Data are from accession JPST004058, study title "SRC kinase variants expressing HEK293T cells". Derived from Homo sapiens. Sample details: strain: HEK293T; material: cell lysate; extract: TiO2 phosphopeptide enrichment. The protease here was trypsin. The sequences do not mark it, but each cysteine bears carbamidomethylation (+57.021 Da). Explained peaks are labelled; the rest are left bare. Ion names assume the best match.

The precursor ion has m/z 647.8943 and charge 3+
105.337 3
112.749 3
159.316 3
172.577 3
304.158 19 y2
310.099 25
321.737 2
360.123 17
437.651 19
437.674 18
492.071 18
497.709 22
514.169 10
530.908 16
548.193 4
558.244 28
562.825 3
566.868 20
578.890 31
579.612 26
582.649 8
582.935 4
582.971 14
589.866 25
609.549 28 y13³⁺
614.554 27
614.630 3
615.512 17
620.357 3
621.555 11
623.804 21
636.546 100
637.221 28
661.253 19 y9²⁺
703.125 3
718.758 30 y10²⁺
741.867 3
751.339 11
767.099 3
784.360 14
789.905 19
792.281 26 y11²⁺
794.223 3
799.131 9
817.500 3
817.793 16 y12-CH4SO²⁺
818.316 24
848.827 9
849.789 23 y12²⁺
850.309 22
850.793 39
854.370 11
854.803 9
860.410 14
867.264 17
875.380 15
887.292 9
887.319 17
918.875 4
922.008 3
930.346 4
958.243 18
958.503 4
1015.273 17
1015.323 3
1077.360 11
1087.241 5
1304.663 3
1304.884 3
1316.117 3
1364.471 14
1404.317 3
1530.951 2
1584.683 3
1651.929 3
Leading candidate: DQDM[Oxidation]DEDY[Phospho]NREMER
Probability: 0.90
Other candidates: none in contention
Share of listed intensity explained: 15%
Cleavages seen: 6 of 13
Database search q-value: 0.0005
From protein: YLP motif-containing protein 1 (YLPM1, P49750)
Precursor neutral mass: 1940.661 Da
Stretches of unproven order: E6-M12, E13-R14